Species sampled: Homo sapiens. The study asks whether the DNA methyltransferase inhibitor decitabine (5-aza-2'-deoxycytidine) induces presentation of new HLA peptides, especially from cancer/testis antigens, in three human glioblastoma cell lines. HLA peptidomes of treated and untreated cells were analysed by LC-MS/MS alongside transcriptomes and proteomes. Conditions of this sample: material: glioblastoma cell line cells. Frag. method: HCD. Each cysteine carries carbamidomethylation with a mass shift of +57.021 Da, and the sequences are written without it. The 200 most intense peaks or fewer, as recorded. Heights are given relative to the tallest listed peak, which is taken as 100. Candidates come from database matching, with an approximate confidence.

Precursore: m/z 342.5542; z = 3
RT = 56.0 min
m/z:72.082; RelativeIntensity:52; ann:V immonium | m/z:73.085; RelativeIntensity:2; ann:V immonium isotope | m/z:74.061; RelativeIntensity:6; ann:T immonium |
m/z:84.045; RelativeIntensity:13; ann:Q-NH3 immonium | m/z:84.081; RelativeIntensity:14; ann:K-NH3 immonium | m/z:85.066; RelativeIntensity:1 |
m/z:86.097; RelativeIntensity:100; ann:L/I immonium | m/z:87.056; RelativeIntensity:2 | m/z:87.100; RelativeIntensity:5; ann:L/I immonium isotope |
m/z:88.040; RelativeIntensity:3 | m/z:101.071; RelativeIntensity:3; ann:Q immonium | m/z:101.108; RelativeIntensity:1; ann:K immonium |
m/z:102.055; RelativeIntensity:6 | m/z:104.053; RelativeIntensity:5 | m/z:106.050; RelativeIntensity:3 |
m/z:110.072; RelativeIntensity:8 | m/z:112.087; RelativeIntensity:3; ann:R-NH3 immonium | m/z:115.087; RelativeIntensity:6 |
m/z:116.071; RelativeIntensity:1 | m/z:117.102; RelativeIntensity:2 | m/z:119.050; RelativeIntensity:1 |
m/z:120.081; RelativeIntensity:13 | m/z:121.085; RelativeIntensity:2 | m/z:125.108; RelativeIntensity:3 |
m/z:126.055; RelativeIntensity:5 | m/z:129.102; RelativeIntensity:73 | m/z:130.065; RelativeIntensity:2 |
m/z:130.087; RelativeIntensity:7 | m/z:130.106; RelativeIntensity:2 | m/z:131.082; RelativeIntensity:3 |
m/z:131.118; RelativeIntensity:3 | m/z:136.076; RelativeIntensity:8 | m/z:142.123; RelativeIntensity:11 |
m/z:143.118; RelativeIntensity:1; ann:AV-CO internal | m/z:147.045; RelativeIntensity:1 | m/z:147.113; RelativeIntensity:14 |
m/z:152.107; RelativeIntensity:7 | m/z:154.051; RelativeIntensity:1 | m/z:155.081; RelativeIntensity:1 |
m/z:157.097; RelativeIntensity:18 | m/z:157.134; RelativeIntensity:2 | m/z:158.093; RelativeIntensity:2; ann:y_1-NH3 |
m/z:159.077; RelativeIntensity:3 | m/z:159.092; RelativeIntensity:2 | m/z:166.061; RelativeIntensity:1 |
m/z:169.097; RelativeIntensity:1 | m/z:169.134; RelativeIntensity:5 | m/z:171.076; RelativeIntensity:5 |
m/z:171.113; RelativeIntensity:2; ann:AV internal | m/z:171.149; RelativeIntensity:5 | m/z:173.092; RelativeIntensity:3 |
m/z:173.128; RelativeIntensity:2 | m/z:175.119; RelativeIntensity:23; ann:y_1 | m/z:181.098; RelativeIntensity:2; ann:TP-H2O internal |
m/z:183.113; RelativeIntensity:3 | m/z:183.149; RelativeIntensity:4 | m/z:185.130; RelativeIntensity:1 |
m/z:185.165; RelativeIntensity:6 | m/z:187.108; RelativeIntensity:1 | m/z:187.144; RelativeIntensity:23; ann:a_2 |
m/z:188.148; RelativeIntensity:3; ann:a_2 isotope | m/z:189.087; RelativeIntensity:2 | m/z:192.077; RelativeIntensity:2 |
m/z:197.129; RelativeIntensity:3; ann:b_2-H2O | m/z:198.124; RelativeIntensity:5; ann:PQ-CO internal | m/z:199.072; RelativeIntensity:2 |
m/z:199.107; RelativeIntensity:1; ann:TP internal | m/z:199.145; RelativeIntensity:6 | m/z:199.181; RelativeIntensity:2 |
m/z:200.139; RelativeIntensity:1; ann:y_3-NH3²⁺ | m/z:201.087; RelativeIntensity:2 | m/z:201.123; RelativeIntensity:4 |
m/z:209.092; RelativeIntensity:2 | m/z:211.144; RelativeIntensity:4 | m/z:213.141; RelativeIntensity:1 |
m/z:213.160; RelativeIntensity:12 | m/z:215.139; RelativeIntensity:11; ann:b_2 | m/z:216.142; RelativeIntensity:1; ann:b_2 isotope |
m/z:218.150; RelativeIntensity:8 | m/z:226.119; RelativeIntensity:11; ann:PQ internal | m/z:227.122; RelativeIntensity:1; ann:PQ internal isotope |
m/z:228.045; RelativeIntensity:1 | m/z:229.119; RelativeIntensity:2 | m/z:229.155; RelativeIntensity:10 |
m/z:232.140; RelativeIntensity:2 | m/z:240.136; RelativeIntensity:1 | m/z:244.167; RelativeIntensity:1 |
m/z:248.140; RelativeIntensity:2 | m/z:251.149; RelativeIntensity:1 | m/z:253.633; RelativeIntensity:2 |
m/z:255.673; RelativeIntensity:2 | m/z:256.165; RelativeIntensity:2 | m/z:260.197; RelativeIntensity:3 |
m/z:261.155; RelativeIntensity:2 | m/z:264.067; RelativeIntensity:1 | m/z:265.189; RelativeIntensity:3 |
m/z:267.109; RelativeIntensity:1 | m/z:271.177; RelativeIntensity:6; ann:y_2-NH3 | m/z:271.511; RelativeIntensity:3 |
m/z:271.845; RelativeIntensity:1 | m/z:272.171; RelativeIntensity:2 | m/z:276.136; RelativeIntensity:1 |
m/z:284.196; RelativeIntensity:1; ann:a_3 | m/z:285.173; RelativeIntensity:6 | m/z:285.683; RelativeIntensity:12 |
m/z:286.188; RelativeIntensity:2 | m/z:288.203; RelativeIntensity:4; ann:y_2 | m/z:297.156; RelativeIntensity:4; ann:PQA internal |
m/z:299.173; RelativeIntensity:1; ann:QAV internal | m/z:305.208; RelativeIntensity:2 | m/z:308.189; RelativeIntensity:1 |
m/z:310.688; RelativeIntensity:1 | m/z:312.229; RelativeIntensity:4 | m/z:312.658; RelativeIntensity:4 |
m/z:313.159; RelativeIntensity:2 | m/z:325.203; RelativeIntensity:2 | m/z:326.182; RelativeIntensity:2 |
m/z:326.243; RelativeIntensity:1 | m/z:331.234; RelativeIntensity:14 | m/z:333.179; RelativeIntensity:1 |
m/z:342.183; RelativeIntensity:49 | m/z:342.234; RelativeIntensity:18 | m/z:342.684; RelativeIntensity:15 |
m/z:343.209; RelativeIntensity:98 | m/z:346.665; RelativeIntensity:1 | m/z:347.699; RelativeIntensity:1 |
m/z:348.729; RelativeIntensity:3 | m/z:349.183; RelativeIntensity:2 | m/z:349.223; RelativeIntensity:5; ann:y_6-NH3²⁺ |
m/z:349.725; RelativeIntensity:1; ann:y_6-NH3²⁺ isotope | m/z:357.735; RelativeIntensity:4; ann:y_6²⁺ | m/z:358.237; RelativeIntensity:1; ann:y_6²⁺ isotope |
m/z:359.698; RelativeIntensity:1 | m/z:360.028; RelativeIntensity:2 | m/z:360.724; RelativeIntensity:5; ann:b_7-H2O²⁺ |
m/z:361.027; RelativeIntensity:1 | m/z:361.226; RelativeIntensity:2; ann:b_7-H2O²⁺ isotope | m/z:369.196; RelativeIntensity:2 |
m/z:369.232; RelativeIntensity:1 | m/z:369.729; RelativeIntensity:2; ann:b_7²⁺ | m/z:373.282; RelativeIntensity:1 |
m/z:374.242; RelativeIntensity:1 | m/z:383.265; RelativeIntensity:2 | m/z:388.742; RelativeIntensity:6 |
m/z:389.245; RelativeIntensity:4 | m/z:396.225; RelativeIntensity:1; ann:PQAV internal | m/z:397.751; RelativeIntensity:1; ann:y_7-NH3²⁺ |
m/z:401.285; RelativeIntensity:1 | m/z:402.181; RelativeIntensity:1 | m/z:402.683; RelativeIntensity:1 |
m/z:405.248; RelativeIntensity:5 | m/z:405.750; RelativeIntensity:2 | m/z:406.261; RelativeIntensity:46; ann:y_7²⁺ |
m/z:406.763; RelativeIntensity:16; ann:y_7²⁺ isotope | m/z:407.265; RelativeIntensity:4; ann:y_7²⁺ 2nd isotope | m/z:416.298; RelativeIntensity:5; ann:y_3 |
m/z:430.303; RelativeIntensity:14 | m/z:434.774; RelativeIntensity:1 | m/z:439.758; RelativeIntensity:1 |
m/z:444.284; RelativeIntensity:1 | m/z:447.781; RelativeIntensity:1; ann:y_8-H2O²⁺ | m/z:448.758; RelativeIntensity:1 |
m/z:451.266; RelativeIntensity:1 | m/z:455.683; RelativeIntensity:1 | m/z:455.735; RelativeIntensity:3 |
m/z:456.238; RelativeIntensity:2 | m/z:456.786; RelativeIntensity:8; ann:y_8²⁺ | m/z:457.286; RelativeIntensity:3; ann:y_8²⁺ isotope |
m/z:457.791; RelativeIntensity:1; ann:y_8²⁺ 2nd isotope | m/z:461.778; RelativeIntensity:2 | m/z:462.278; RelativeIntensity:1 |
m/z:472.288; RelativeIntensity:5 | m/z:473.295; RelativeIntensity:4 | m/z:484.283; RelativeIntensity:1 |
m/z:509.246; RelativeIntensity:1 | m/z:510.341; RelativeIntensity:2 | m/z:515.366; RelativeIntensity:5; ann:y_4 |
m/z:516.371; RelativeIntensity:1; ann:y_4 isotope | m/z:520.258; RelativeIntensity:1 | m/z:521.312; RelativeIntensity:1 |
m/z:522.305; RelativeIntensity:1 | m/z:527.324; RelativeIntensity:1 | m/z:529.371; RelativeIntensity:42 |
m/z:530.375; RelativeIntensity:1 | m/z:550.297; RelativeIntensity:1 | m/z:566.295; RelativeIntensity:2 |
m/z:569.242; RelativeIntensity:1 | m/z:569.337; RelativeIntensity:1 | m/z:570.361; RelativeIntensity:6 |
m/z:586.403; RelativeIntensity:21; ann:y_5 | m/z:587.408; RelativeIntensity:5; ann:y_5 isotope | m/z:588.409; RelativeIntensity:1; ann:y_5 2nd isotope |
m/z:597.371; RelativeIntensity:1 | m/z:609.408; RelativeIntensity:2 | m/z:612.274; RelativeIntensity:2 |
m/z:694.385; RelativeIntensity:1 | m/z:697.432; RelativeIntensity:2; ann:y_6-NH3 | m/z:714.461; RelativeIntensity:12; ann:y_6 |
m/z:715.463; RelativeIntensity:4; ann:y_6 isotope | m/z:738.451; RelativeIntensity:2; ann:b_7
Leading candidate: LTPQAVKIR
How sure: firm
Other contenders: -
PTMs: none; Elemental formula: C46H84N14O12; Theoretical neutral mass: 1024.6393 Da; Protein: Eukaryotic translation initiation factor 2 subunit 1 (EIF2S1, P05198); Position in protein: 184-192; Species: Homo sapiens; Precursor neutral mass: 1024.641 Da